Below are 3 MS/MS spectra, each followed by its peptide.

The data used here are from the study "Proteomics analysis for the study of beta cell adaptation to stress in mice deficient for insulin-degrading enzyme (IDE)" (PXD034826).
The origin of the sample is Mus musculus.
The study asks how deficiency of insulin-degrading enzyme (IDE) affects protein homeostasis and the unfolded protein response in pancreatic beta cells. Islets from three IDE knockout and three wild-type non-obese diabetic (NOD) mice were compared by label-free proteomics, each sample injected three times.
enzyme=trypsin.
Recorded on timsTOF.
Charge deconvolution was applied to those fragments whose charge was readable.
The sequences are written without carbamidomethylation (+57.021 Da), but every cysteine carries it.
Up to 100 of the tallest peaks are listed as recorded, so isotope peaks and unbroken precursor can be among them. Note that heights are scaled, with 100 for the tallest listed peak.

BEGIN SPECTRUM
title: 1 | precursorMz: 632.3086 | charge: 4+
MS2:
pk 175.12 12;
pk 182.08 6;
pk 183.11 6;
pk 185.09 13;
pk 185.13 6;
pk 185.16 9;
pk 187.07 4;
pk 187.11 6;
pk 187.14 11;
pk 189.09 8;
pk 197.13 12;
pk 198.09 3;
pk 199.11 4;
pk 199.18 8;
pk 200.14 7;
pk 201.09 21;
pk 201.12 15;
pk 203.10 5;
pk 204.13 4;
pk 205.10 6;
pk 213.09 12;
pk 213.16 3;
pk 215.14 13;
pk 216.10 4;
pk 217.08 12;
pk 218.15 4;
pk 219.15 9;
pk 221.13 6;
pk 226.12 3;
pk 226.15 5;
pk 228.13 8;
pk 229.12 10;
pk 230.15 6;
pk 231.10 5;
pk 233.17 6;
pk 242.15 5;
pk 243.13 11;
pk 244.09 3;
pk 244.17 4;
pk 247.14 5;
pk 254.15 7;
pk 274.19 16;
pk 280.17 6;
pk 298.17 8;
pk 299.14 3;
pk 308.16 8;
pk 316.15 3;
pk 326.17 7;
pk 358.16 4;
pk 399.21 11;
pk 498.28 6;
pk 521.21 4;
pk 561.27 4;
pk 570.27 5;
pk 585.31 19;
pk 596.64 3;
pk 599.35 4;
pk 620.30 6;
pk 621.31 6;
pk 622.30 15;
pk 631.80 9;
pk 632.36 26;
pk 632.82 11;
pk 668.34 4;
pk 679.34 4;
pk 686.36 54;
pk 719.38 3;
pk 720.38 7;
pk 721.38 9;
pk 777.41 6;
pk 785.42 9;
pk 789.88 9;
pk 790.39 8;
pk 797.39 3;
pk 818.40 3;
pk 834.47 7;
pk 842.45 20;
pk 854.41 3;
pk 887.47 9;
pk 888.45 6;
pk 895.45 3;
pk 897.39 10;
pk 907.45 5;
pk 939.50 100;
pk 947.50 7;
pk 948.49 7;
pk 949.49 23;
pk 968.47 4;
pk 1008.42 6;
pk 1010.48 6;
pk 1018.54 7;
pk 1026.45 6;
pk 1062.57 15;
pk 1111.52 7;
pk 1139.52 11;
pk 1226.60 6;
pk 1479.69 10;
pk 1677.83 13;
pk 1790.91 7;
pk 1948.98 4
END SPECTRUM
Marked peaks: {"175.12": "y1", "187.11": "a2", "561.27": "y9-H2O(2+)", "570.27": "y9(2+)", "620.30": "b5", "719.38": "b6", "895.45": "y14-H2O(2+)", "947.50": "b8-H2O", "1008.42": "y8-H2O", "1026.45": "y8", "1139.52": "y9"}
Proposed sequence: DVLEYVVFERHLM(+15.99)NPYGSWR
Confidence in the match: fairly confident, 85%
Close rivals: none
Bonds covered: 5 of 19 | Source protein: Large ribosomal subunit protein mL45 (Mrpl45, Q9D0Q7) | Order not fixed by the main ion series: D1-Y5, V7-H11, M13-W19

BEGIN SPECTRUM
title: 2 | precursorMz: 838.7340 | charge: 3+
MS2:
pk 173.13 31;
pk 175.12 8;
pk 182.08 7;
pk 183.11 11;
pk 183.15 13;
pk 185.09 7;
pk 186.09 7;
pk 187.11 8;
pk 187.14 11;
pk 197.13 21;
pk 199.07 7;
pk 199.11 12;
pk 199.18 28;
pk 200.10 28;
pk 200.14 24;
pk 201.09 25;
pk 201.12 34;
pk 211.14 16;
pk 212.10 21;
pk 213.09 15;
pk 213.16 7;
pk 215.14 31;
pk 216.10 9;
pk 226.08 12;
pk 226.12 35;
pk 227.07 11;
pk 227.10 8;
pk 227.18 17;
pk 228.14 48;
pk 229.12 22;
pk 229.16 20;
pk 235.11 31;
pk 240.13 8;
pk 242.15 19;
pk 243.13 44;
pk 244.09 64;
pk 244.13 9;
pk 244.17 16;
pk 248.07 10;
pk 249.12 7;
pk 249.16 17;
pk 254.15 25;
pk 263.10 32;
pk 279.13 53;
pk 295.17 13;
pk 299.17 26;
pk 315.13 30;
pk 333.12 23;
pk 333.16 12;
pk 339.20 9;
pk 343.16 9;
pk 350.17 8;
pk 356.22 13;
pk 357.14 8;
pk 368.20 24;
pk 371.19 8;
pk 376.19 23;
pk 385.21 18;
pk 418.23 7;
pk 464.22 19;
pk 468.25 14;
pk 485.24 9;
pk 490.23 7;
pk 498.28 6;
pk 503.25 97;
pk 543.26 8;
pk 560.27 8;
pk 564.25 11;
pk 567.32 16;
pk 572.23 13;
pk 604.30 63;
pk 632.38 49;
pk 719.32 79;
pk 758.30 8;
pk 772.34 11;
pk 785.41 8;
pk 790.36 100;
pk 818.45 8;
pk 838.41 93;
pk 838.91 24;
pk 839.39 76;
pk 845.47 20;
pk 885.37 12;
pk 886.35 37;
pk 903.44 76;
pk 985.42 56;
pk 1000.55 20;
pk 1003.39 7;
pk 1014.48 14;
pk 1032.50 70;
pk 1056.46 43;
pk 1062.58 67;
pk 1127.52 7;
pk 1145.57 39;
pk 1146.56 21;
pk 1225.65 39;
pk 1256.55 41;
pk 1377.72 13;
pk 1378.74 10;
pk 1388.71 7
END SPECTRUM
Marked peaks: {"216.10": "a2", "226.08": "b2-H2O", "227.07": "b2-NH3", "242.15": "VAA internal", "244.09": "b2", "244.13": "y2-H2O", "299.17": "AQV internal", "315.13": "b3", "356.22": "EIL internal", "357.14": "PSGD internal", "371.19": "VAAE internal", "385.21": "AAEI internal", "485.24": "y5-H2O", "503.25": "y5", "572.23": "b5", "604.30": "y6", "719.32": "y7", "758.30": "b7", "772.34": "y8-H2O", "790.36": "y8", "886.35": "b8", "903.44": "y9", "985.42": "b9", "1014.48": "y10-H2O", "1032.50": "y10", "1056.46": "b10", "1145.57": "y11", "1256.55": "b12"}
Proposed sequence: DQAQEDAQVAAEILEIADTPSGDK
Confidence in the match: confident, 99%
Close rivals: none
Bonds covered: 15 of 23 | Source protein: Annexin A6 (Anxa6, P14824) | Order not fixed by the main ion series: D1-Q2, Q4-E5, D6-A7, A11-E12, P20-K24

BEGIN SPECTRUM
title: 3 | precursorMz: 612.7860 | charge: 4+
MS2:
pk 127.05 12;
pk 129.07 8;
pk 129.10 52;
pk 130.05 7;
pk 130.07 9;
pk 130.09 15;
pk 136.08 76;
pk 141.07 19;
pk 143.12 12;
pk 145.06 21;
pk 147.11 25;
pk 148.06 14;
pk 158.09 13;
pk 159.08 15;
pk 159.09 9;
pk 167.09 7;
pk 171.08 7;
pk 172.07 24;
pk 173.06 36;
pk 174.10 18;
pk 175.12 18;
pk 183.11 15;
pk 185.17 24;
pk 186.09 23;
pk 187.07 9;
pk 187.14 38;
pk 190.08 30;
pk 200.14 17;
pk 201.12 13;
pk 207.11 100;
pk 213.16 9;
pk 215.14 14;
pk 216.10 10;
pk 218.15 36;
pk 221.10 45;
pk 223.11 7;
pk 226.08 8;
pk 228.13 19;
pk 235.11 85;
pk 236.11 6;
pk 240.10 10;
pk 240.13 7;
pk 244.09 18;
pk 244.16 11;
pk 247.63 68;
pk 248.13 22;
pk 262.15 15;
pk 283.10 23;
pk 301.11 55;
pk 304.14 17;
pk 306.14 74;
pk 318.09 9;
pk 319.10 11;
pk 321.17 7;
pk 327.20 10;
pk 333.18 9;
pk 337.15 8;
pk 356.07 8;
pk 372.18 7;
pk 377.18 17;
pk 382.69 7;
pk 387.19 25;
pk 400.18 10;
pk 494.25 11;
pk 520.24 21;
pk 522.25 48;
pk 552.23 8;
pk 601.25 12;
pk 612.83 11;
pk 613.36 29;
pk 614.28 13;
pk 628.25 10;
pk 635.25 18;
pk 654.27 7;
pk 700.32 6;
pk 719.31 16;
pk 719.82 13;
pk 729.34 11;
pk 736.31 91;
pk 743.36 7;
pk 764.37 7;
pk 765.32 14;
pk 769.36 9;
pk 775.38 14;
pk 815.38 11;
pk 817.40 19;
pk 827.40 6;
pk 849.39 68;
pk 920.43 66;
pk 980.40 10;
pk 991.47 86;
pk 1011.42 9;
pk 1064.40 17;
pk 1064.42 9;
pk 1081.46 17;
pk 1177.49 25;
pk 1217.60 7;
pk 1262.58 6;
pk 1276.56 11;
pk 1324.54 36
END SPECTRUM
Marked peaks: {"127.05": "b2-H2O", "129.10": "y1-H2O", "130.09": "y1-NH3", "145.06": "b2", "147.11": "y1", "167.09": "y3(2+)", "200.14": "y2-H2O", "201.12": "y2-NH3", "218.15": "y2", "240.13": "b3-H2O", "333.18": "y3", "719.82": "y13(2+)", "920.43": "y8"}
Proposed sequence: GSLPPAALESSDSTNTTIEDEDAK
Confidence in the match: fairly confident, 90%
Close rivals: none
Bonds covered: 6 of 23 | Source protein: calcium/calmodulin-dependent protein kinase (Camk2b, Q5SVI1) | Order not fixed by the main ion series: G1-S2, L3-S11, D12-T16, T17-E21